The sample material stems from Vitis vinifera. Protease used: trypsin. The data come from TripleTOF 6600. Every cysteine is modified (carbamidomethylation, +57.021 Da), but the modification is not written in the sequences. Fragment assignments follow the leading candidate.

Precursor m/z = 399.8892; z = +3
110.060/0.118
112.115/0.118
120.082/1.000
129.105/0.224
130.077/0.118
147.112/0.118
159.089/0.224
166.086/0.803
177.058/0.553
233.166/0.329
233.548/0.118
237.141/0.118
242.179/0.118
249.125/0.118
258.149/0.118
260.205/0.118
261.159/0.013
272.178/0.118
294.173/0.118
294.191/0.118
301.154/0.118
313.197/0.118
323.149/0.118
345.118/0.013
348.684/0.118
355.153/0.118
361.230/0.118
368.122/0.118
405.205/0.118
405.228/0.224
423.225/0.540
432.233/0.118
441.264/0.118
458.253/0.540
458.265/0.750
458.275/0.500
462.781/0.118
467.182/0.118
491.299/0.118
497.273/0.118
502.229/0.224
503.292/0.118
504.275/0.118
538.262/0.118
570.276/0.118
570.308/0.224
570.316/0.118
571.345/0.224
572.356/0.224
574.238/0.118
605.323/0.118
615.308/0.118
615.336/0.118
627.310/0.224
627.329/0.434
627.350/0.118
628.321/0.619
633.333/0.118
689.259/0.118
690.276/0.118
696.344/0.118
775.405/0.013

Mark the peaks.
120.082  imm F
129.105  y1-H2O+
147.112  y1+
242.179  b2+
294.173  y2+
405.205  y3-H2O+
423.225  y3+
458.265  b4+
570.308  y4+
571.345  b5+
627.310  y5+
775.405  b7+

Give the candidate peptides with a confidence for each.
KLTDLGFEFK [almost certain, 99%]

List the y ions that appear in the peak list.
y1, y2, y3, y4 and y5.

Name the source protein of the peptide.
Dihydroflavonol 4-reductase (DFR, P51110), residues 296 to 305; it is shared, with other genes numbering 3.

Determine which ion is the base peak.
Ion imm F is the peak at m/z 120.082: the immonium ion of phenylalanine.

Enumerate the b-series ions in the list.
b2, b4, b5 and b7.